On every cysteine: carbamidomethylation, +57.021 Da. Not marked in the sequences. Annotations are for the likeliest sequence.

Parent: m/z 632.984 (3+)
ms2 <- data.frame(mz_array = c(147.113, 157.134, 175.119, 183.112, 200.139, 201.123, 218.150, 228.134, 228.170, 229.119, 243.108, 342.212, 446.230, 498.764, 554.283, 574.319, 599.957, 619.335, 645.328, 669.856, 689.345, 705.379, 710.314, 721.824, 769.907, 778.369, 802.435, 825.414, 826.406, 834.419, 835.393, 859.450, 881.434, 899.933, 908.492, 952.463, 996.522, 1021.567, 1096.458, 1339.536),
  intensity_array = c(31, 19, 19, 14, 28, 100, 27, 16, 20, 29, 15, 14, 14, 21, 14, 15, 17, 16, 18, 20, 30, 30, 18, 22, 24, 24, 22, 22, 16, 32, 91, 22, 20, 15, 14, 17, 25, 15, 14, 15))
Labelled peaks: y1+ +K at 147.113, y2+ +A at 218.150, y5+ +ENI at 574.319, y6+ +D at 689.345, y7+ +L at 802.435, y8+ +G at 859.450, y13++ at 721.824, y14++ +L at 778.369, y15++ +N at 835.393, y16+++ +K at 599.957, b2+ +VK at 228.170, b3+ +N at 342.212, y2-H2O+ at 200.139, y2-NH3+ at 201.123, internal NL at 228.134, internal LD at 229.119
Sequence: VKNLTEEMAGLDENIAK and a sodium ion in place of a proton (+21.982 Da), position not fixed by the fragments
Match confidence: very likely
Runners-up: none found
Observed mass: 1895.930 Da

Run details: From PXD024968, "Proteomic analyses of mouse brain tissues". Sample source (organism): Mus musculus. The enzyme used for digestion was trypsin. Fragmentation: HCD; instrument: Q Exactive HF.